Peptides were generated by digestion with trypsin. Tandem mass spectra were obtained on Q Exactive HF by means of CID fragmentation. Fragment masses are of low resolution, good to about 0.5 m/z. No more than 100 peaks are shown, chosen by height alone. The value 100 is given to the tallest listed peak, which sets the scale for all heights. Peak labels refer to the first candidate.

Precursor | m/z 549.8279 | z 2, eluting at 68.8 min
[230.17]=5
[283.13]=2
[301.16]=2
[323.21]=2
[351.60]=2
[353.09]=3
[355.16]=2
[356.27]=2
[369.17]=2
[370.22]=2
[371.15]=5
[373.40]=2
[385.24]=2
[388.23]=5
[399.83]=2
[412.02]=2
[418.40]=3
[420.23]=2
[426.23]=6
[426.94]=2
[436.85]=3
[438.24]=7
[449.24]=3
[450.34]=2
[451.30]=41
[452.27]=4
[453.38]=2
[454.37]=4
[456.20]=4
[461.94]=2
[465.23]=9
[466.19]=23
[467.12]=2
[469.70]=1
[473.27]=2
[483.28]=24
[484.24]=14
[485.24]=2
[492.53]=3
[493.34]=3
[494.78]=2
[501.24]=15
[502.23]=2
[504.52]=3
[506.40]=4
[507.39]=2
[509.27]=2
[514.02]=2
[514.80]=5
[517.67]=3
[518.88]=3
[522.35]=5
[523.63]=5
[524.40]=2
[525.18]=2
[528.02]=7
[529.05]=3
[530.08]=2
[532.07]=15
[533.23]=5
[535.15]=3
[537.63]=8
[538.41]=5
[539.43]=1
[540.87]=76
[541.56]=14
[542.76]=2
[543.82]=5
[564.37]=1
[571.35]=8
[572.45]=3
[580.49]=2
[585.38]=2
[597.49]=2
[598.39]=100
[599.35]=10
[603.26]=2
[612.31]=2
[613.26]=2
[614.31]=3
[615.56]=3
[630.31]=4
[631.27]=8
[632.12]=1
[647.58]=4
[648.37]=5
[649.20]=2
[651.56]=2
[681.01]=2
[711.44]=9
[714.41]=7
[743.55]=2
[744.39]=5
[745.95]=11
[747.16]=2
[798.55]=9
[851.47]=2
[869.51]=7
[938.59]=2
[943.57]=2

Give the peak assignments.
| m/z | ion |
|---|---|
| 451.30 | y1 |
| 598.39 | y2 |
| 711.44 | y3 |
| 798.55 | y4 |
| 869.51 | y5 |
| 230.17 | b2 |
| 301.16 | b3 |
| 388.23 | b4 |
| 501.24 | b5 |
| 648.37 | b6 |
| 851.47 | y5-18 |
| 370.22 | b4-18 |
| 371.15 | b4-17 |
| 483.28 | b5-18 |
| 630.31 | b6-18 |
| 631.27 | b6-17 |
| 473.27 | a5 |
| 540.87 | precursor-18(2+) |
| 541.56 | precursor-17(2+) |
| 452.27 | y1+i |
| 502.23 | b5+i |
| 599.35 | y2+i |
| 632.12 | b6-17+i |
| 649.20 | b6+i |

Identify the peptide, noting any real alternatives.
QTASIFK(tmtpro) [95%]

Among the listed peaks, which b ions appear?
b2, b3, b4, b5 and b6.